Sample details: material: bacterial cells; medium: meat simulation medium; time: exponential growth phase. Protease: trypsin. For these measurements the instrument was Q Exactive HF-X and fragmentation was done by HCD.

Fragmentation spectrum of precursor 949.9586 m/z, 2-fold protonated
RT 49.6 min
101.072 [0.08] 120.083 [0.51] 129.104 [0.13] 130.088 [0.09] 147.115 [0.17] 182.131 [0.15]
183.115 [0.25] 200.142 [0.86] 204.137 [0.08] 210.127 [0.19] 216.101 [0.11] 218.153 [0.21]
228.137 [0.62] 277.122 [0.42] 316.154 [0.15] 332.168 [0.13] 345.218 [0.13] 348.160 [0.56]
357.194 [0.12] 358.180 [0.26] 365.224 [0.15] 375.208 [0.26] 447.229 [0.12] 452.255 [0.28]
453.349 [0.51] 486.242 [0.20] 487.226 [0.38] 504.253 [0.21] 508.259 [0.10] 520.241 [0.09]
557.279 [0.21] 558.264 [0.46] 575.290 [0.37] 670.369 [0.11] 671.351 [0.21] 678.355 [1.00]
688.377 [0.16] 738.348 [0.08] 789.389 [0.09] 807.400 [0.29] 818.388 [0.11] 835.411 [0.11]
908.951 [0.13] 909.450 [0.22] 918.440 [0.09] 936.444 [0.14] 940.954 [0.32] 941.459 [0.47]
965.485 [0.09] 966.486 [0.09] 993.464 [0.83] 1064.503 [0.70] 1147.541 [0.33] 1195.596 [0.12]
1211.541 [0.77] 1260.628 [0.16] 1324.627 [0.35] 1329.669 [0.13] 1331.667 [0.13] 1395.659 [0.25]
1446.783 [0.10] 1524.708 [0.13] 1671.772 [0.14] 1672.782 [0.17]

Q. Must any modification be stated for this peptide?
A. Yes. Modification entry: oxidation on M7.

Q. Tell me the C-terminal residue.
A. Lysine, symbol K.

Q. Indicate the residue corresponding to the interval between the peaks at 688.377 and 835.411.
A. Peak-to-peak difference 147.034; matches methionine (M) with oxidation, residue mass 147.035.

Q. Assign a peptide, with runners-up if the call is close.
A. QVFEAIM[Oxidation]AGEEPESFAK
Match confidence: very high

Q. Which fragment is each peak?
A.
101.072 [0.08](a1) 120.083 [0.51](imm. F) 129.104 [0.13](y1-H2O) 130.088 [0.09](y1-NH3) 147.115 [0.17](y1) 182.131 [0.15](unknown)
183.115 [0.25](unknown) 200.142 [0.86](a2) 204.137 [0.08](unknown) 210.127 [0.19](b2-H2O) 216.101 [0.11](unknown) 218.153 [0.21](y2)
228.137 [0.62](b2) 277.122 [0.42](internal FE) 316.154 [0.15](unknown) 332.168 [0.13](internal AIM[Oxidation]) 345.218 [0.13](unknown) 348.160 [0.56](internal FEA)
357.194 [0.12](b3-H2O) 358.180 [0.26](b3-NH3) 365.224 [0.15](y3) 375.208 [0.26](b3) 447.229 [0.12](internal VFEA) 452.255 [0.28](y4)
453.349 [0.51](unknown) 486.242 [0.20](b4-H2O) 487.226 [0.38](b4-NH3) 504.253 [0.21](b4) 508.259 [0.10](unknown) 520.241 [0.09](unknown)
557.279 [0.21](b5-H2O) 558.264 [0.46](b5-NH3) 575.290 [0.37](b5) 670.369 [0.11](b6-H2O) 671.351 [0.21](b6-NH3) 678.355 [1.00](y6)
688.377 [0.16](b6) 738.348 [0.08](unknown) 789.389 [0.09](y7-H2O) 807.400 [0.29](y7) 818.388 [0.11](b7-NH3) 835.411 [0.11](b7)
908.951 [0.13](unknown) 909.450 [0.22](unknown) 918.440 [0.09](y8-H2O) 936.444 [0.14](y8) 940.954 [0.32](parent-H2O 2+) 941.459 [0.47](parent-H2O 2+ isotope)
965.485 [0.09](unknown) 966.486 [0.09](unknown) 993.464 [0.83](y9) 1064.503 [0.70](y10) 1147.541 [0.33](y11-CH4SO) 1195.596 [0.12](unknown)
1211.541 [0.77](y11) 1260.628 [0.16](y12-CH4SO) 1324.627 [0.35](y12) 1329.669 [0.13](unknown) 1331.667 [0.13](y13-CH4SO) 1395.659 [0.25](y13)
1446.783 [0.10](unknown) 1524.708 [0.13](y14) 1671.772 [0.14](y15) 1672.782 [0.17](y15 isotope)

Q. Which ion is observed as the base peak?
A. You are looking at y6 at m/z 678.355, which corresponds to the last 6 residues (PESFAK), charge 1+.